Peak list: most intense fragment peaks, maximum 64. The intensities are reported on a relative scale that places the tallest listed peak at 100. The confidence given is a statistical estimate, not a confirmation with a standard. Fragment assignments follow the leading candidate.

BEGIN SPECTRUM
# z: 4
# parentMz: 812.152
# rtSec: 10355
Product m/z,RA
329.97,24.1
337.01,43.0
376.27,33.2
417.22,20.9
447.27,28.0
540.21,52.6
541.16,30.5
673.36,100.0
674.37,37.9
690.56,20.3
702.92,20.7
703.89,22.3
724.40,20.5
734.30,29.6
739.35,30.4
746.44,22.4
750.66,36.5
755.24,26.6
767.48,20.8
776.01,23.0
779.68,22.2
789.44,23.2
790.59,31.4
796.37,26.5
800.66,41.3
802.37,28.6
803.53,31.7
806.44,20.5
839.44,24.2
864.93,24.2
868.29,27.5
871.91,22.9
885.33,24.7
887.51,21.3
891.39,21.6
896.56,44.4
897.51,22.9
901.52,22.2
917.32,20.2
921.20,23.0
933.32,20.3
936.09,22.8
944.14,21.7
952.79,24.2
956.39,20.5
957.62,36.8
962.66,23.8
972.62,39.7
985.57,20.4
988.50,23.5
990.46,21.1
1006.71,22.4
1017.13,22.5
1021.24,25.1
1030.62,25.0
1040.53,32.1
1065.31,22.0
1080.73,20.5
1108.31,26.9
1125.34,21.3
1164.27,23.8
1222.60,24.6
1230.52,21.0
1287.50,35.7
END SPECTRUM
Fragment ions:
376.27 y1 +K[TMT6plex]
447.27 y2 +A
673.36 y4 +PE
802.37 y5 +E
901.52 y6 +V
1030.62 y7 +E
803.53 y12++
896.56 y14++ +GE
540.21 b5
724.40 b7 +PS
885.33 b18++
921.20 b19++ +A
985.57 b20++ +E
1222.60 b24++
1287.50 b25++ +E
887.51 y14-H2O++
674.37 y4 iso1
Best hit: SLEPLPSSGPDFGGLGEEAEFVEVEPEAK[TMT6plex]
Reliability: 0.99
Other candidates: n/a
PTMs: a TMT 6/10/11-plex tag on K29
Elemental formula: C142[13C]4H222N31[15N]O51
Calculated monoisotopic mass: 3244.5866 Da
Backbone bonds with an ion: 13 of 28
Taxon: Homo sapiens
Observed mass: 3244.579 Da
Residues the ladder does not order: S1-L5, P6-S7, S8-L15, G16-E17, F21-V22, P26-E27

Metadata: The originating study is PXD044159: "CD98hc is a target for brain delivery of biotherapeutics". Sampled organism(s): Homo sapiens. Proteins were digested with trypsin. Precursors were fragmented using CID; instrument: Orbitrap Fusion. Fragments were measured at unit resolution, so match them within 0.5 m/z.